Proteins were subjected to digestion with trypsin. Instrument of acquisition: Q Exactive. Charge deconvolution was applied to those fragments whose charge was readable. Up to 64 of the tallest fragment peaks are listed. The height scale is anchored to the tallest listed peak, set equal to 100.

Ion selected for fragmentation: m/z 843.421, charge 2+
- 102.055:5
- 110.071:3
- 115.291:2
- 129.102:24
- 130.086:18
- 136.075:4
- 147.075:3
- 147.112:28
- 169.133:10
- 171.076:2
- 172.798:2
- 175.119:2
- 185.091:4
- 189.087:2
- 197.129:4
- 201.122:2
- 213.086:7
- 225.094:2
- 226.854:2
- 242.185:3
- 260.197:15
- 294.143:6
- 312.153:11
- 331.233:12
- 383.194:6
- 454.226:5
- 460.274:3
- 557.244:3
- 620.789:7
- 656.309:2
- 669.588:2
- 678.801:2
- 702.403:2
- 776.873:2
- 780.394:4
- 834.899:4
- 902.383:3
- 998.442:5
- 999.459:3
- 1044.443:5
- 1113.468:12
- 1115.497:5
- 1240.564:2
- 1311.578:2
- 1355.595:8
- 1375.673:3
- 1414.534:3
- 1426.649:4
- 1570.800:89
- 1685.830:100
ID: DPVAAGSRDDEIEALK - very high, 99%
Mods: none
Formula: C70H116N20O28
Theoretical neutral mass: 1684.8268 Da
Explained intensity: 83%
Cleavages seen: 11 of 15
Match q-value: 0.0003
Stretches of unproven order: G6-D10
Explained peaks: 102.055: immonium E | 129.102: y1-H2O+ | 130.086: y1-NH3+ | 147.112: y1+ | 169.133: int PV-CO | 185.091: a2+ | 197.129: int PV | 213.086: b2+ | 242.185: y2-H2O+ | 260.197: y2+ | 294.143: b3-H2O+ | 312.153: b3+ | 331.233: y3+ | 383.194: b4+ | 454.226: b5+ | 460.274: y4+ | 557.244: b11++ | 702.403: y6+ | 834.899: precursor-NH3++ | 1113.468: b11+ | 1355.595: b13+ | 1426.649: b14+ | 1570.800: y15+ | 1685.830: precursor+